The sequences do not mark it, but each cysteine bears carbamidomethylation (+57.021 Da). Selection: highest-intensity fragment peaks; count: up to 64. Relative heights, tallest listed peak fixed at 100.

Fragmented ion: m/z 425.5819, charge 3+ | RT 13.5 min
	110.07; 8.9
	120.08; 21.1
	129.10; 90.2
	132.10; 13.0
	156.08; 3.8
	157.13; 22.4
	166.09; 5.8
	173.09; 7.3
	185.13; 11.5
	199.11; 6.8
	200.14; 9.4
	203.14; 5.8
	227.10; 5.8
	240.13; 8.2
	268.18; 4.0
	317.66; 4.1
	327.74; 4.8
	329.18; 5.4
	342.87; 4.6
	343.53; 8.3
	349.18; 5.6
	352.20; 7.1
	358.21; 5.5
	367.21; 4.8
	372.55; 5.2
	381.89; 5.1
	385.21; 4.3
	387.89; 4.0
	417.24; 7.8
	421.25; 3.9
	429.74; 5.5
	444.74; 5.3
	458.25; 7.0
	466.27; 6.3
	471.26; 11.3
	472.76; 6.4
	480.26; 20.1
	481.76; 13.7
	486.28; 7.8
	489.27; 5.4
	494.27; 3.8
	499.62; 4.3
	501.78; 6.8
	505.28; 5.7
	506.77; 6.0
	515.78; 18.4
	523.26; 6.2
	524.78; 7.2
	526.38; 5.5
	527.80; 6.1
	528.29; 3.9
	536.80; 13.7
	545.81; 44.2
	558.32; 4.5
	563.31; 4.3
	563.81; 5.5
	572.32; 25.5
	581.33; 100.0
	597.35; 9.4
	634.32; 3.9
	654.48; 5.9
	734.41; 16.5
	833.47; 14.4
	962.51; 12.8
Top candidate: IAKEVHRHTAL - 0.99
Elemental formula: C56H95N19O15
Theoretical neutral mass: 1273.7255 Da
Precursor mass error: -1.3 ppm
Intensity explained: 52%
Protein match: WD repeat-containing protein 7 (WDR7, Q9Y4E6)
Species: Homo sapiens
Precursor neutral mass: 1273.724 Da
Peptide ends: one end was not made by the enzyme
Residues the ladder does not order: R7-H8
Marked peaks: 132.10 is y1, 203.14 is y2, 597.35 is y5, 734.41 is y6, 833.47 is y7, 417.24 is y7^2, 962.51 is y8, 481.76 is y8^2, 545.81 is y9^2, 581.33 is y10^2, 387.89 is y10^3, 185.13 is b2, 486.28 is b8^2, 536.80 is b9^2, 572.32 is b10^2, 472.76 is y8-H2O^2, 527.80 is b9-H2O^2, 528.29 is b9-NH3^2, 563.31 is b10-H2O^2, 563.81 is b10-NH3^2, 157.13 is a2, 173.09 is int TA, 200.14 is int AK, 329.18 is int AKE, 110.07 is imm(H)

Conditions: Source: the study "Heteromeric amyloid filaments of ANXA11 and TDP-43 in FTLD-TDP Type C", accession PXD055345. The sample was sourced from Homo sapiens. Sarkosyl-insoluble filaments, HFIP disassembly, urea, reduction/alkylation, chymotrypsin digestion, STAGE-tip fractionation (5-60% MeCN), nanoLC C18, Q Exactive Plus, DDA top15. The sample: material: prefrontal cortex, sarkosyl-insoluble filament extract; clinical group: FTLD-TDP type C; extract: sarkosyl-insoluble, chymotrypsin digest; fraction: 3. For digestion, chymotrypsin was used. Precursors were fragmented using HCD; instrument: Q Exactive Plus.